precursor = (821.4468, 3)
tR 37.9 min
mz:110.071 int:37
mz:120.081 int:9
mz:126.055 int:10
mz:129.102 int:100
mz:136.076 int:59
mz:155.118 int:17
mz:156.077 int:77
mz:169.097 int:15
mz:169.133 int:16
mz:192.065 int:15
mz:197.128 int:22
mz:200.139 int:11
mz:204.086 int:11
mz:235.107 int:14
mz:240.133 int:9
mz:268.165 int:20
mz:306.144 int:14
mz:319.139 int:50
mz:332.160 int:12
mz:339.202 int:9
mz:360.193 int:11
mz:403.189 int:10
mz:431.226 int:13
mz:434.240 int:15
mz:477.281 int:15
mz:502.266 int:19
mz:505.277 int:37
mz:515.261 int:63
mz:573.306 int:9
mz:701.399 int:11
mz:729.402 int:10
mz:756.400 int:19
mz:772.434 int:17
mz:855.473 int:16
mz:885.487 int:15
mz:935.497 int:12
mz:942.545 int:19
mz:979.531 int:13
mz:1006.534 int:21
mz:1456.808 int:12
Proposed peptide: KYAAAPVAYAPAYAAKVAAVPVYH [90%]
Modifications: none
Calculated mass: 2461.3158 Da
Error: +1.1 ppm
Species: Diaphorina citri
Observed mass: 2461.319 Da
Order taken from the database: K1-A4, P6-V7, P11-K16, A18-V20, P21-V22
Identified fragments:
156.077 y1 +H
319.139 y2 +Y
515.261 y4 +PV
756.400 y7 +AAV
855.473 y8 +V
979.531 y19++
434.240 b4
505.277 b5 +A
701.399 b7 +PV
772.434 b8 +A
935.497 b9 +Y
1006.534 b10 +A
477.281 a5
169.097 internal AP
169.133 internal PV-CO
197.128 internal PV
200.139 internal AK
235.107 internal YA
240.133 internal AAP
268.165 internal APV
306.144 internal YAA
332.160 internal YAP
339.202 internal AAPV
360.193 internal PVY
431.226 internal PVAY
502.266 internal PVAYA
110.071 Imm-H
136.076 Imm-Y

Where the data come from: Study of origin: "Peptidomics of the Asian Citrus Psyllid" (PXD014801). This sample is of Diaphorina citri origin. There was no protease digestion in this experiment. The mass spectrometer used for acquisition was Orbitrap Fusion Lumos.